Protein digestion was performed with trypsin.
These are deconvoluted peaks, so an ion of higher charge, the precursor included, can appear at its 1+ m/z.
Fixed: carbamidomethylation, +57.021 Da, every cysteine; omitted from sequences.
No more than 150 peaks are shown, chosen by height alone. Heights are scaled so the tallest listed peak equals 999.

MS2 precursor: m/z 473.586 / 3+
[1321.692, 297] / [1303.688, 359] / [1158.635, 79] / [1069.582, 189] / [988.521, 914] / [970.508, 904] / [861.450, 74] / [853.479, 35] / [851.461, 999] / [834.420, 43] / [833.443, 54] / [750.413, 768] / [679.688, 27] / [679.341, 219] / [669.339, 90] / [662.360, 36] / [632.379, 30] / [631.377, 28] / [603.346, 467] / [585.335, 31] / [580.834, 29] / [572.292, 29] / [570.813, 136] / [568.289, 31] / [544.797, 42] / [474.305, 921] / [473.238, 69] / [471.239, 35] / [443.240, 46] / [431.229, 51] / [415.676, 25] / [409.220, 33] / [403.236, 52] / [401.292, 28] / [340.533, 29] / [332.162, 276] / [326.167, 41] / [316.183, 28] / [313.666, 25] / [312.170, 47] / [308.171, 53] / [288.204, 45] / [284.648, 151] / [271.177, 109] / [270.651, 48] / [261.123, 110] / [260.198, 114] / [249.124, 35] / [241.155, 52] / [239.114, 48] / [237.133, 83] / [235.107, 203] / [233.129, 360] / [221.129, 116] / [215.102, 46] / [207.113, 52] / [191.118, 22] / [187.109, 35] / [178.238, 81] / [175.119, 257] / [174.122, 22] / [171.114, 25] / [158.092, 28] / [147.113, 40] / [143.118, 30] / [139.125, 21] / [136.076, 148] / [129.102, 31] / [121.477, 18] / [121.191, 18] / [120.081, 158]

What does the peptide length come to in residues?
The peptide is 12 residues long.

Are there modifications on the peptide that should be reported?
Negative.

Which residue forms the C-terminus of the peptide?
The residue is arginine (R).

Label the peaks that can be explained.
175.119 y(1), 288.204 y(2), 603.346 y(5), 750.413 y(6), 851.461 y(7), 988.521 y(8), 1158.635 y(10), 1321.692 y(11), 261.123 b(2), 332.162 b(3), 431.229 b(4), 568.289 b(5), 284.648 b(5) 2+, 669.339 b(6), 158.092 y(1)-NH3, 271.177 y(2)-NH3, 585.335 y(5)-H2O, 970.508 y(8)-H2O, 1069.582 y(9)-H2O, 570.813 y(10)-H2O 2+, 1303.688 y(11)-H2O, 326.167 b(6)-H2O 2+, 233.129 a(2), 403.236 a(4), 143.118 int. AV-CO, 171.114 int. AV, 187.109 int. SV, 207.113 int. YA-CO, 221.129 int. TF-CO, 235.107 int. YA, 237.133 int. VH, 239.114 int. HT, 249.124 int. TF, 308.171 int. AVH, 409.220 int. AVHT, 471.239 int. YAVH, 120.081 immonium F, 136.076 immonium Y

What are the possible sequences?
PYAVHTFESVLR (prob. 0.99)